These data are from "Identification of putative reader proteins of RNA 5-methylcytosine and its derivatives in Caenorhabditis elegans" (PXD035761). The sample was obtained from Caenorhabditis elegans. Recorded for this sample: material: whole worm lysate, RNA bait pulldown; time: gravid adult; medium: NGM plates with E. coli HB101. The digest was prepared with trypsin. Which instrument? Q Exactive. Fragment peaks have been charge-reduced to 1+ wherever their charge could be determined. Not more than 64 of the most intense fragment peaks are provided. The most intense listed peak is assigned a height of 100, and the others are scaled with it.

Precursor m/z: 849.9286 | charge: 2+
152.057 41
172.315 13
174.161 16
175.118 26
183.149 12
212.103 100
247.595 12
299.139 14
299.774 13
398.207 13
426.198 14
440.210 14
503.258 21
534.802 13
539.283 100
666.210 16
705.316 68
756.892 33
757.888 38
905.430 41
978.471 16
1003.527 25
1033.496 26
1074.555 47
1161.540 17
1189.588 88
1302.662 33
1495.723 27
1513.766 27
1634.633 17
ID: GQPNLN(deam)AQMDVLLER (confidence 0.90)
PTMs: deamidation on N6
Molecular formula: C71H119N21O25S
Share of listed intensity explained: 28%
Backbone bonds with an ion: 6 of 14
Protein: rRNA-processing protein FYV7 (CELE_F10E9.11, Q95QL6)
Residues: 84-98
Protein's organism: Caenorhabditis elegans
Assignments: 1189.588 y(10); 1074.555 y(9); 1302.662 y(11); 1513.766 y(13); 175.118 y(1); 1003.527 y(8); 440.210 int(PNLN(deam))